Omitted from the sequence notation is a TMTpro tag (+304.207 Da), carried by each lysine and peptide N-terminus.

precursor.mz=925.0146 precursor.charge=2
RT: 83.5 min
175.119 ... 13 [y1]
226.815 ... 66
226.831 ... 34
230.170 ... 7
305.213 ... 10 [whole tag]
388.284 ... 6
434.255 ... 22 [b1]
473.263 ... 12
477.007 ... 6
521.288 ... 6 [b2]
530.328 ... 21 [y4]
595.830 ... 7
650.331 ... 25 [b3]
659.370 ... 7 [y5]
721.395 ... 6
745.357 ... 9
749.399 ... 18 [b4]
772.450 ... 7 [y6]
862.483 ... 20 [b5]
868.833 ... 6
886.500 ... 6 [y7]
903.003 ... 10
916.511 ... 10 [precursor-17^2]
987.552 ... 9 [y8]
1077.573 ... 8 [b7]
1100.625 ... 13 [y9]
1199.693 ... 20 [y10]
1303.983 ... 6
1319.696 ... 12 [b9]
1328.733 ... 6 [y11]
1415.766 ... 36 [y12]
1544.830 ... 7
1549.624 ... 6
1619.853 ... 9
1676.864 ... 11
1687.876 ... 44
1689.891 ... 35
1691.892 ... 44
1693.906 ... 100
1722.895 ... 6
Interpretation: ESEVLTNLEILER, confident, 99%
Modified residues: only the fixed ones
Molecular formula: C74[13C]7H138N18[15N]2O28
Monoisotopic mass: 1848.0165 Da
Bond coverage: 10 of 12

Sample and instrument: enzyme=trypsin. The mass spectrometer was Orbitrap Fusion Lumos.